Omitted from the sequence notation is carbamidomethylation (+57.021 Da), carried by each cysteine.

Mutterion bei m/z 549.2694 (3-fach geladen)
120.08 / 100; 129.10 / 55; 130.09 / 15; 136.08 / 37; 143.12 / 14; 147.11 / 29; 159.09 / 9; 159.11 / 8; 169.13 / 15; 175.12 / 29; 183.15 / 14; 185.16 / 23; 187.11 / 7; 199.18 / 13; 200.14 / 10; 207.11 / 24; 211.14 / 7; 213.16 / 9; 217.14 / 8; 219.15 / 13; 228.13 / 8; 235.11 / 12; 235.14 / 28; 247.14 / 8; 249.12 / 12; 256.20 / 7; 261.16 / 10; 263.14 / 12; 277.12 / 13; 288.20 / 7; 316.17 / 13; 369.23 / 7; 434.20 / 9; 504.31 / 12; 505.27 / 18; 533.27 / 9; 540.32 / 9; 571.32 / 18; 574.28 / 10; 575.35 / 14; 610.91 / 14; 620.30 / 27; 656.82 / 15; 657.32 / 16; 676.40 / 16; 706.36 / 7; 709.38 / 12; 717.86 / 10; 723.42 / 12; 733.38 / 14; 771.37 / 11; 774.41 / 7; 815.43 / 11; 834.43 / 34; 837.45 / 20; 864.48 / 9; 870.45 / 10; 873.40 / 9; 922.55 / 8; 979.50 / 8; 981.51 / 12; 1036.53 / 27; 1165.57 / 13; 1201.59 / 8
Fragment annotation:
m/z 147.11: y1+ +K
m/z 504.31: y5+
m/z 575.35: y6+ +A
m/z 676.40: y7+ +T
m/z 864.48: y9+ +ST
m/z 979.50: y10+ +D
m/z 1036.53: y11+ +G
m/z 1165.57: y12+ +E
m/z 656.82: y13++ +F
m/z 706.36: y14++ +V
m/z 235.11: b2+ +FS
m/z 129.10: y1-H2O+
m/z 130.09: y1-NH3+
m/z 574.28: y12-H2O++
m/z 316.17: b3-H2O+
m/z 207.11: a2+
m/z 120.08: Imm-F
m/z 657.32: y13++ 13C
Proposed peptide: FSVFEGDSTTAAGTKK (confidence 90%)
Mods: none; Formula: C72H112N18O26; Monoisotopic mass: 1644.7995 Da; Bond coverage: 10 of 15; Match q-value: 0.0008; Termini: one end was not made by the enzyme; Order not shown by the fragments: F1-S2, S8-T9, A12-K15

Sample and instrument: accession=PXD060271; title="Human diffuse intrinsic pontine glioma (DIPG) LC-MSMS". Sample from Homo sapiens. Sample details: material: cells; extract: anti-Flag immunoprecipitation. Enzyme: trypsin. Instrument: Q Exactive HF (fragmentation by HCD).